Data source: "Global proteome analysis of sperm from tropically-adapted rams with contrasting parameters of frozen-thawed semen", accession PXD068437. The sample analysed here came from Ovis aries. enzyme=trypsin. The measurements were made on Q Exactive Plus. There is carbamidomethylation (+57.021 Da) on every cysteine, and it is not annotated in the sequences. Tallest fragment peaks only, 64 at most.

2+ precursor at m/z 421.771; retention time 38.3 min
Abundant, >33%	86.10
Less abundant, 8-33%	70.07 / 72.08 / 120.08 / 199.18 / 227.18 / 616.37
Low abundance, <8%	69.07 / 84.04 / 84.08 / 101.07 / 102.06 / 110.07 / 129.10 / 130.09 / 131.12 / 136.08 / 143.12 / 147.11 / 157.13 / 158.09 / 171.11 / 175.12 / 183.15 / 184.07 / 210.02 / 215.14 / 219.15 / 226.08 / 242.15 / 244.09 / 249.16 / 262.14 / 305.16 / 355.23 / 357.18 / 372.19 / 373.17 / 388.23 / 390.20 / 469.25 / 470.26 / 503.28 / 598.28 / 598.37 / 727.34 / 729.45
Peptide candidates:
1. LLLLQDK: 0.99
Calculated mass: 841.5273 Da
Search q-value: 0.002
Protein's organism: Ovis aries
Peptide ends: one end was not made by the enzyme
Residues whose order the peaks leave open: none
Annotated peaks:
147.11 y1
262.14 y2
390.20 y3
503.28 y4
616.37 y5
729.45 y6
227.18 b2
129.10 y1-H2O
130.09 y1-NH3
372.19 y3-H2O
373.17 y3-NH3
199.18 a2
242.15 internal-LQ
244.09 internal-QD
355.23 internal-LLQ
357.18 internal-LQD
470.26 internal-LLQD
84.04 Q-NH3 immonium
84.08 K-NH3 immonium
86.10 L/I immonium
101.07 Q immonium